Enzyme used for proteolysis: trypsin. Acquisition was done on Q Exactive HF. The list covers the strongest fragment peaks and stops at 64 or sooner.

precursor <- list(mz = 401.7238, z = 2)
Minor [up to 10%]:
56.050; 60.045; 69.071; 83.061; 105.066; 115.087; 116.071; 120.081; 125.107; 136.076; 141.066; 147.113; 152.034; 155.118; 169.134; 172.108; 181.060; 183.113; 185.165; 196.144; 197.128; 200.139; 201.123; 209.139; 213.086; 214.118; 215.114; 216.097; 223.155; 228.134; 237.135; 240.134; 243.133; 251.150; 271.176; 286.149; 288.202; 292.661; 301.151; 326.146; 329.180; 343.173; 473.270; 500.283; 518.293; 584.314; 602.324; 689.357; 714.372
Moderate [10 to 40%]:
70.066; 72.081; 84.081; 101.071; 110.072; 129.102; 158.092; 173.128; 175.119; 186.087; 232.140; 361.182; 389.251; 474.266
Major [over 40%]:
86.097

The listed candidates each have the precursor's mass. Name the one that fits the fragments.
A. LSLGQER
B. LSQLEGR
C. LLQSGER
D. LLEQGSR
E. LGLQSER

Pick B, LSQLEGR. How many b and y ions match? 4 for A, 8 for B, 3 for C, 2 for D and 2 for E.

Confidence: 99%
Fragment matches: 60.045: S immonium | 86.097: L/I immonium | 101.071: Q immonium | 158.092: y_1-NH3 | 173.128: a_2 | 175.119: y_1 | 183.113: b_2-H2O | 201.123: b_2 | 215.114: y_2-NH3 | 216.097: SQ internal | 232.140: y_2 | 243.133: LE internal | 292.661: y_5-H2O++ | 329.180: b_3 | 343.173: y_3-H2O | 361.182: y_3 | 474.266: y_4 | 584.314: y_5-H2O | 602.324: y_5 | 689.357: y_6